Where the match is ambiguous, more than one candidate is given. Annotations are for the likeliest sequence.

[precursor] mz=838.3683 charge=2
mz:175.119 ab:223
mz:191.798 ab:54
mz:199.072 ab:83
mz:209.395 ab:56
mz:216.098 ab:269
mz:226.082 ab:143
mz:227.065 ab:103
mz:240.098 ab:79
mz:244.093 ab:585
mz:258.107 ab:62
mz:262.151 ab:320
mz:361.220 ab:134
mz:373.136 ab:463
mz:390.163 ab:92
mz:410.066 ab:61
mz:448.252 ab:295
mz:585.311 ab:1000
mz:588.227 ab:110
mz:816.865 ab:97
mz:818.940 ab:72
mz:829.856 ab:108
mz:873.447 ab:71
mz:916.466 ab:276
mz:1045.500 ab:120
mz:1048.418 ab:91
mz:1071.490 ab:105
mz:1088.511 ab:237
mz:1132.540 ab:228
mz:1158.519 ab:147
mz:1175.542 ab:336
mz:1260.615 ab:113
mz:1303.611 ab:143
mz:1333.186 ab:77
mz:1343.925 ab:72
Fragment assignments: y1 at 175.12; y2 at 262.15; y3 at 361.22; y4 at 448.25; y5 at 585.31; y8 at 916.47; y10 at 1088.51; y11 at 1175.54; y12 at 1303.61; b2 at 244.09; b3 at 373.14; b5 at 588.23; y10-NH3 at 1071.49; y11-NH3 at 1158.52; b2-H2O at 226.08; b2-NH3 at 227.07; a2 at 216.10; parent-NH3²⁺ at 829.86; internal-EQ-H2O at 240.10; internal-EQ at 258.11
Proposed peptide: NEEQSGDSSR(cit)HSVSR - high
Modifications: citrullination on R10
Explained intensity: 80%
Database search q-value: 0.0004
Source protein: Filaggrin (FLG, P20930)
Protein positions: 3167-3181
Observed mass: 1674.722 Da

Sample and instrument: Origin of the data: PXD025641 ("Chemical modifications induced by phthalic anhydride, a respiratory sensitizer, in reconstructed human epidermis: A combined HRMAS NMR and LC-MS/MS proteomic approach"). The sample comes from Homo sapiens. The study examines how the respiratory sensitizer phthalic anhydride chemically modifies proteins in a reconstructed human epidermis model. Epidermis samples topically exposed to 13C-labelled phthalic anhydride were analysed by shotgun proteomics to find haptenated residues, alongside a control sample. The sample: material: reconstructed human epidermis; treatment: phthalic anhydride (13C). Protease used: trypsin. The measurements were made on Q Exactive HF.